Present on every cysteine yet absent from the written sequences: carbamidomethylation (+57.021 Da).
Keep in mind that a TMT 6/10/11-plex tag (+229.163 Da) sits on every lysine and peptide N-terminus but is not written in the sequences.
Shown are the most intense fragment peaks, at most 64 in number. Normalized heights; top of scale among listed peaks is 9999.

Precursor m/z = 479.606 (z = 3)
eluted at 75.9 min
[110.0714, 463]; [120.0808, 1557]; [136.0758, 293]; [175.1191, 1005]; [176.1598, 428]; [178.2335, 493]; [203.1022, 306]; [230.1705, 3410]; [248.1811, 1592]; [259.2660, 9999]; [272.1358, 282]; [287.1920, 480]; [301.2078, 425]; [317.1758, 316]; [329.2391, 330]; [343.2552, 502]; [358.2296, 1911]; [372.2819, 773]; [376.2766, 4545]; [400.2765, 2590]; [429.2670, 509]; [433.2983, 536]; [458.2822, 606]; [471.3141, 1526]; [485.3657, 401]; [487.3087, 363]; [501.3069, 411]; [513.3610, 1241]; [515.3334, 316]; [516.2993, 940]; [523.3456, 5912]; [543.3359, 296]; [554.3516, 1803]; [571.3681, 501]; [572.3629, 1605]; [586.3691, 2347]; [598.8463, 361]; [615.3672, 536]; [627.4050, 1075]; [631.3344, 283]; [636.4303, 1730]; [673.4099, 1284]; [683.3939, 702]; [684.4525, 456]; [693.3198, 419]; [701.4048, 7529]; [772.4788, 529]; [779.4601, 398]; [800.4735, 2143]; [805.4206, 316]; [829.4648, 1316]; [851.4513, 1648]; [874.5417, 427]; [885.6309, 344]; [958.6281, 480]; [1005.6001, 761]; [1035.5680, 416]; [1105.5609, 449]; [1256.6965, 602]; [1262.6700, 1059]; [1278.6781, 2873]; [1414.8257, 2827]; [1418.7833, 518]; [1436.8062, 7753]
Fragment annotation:
ion	m/z
y1 +R	175.12
y4 +LLN	515.33
y5 +A	586.37
b1 +A	301.21
b2 +Q	429.27
b3 +S	516.30
b4 +V	615.37
b6 +VD(na)	851.45
b8 +AL	1035.57
y2-NH3	272.14
y7-NH3	805.42
precursor	1436.81
cleaved tag	230.17
Best match: AQSVVDALLNR and a sodium ion in place of a proton (+21.982 Da), position not fixed by the fragments
Match probability: 40%
Observed mass: 1435.796 Da

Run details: Sample organism: Bacillus subtilis PY79. Experimental condition: strain: PY79; material: mature spores; extract: high pH reversed-phase peptide fraction; fraction: 6. Protease for the digest: trypsin. These spectra were measured on Orbitrap Fusion.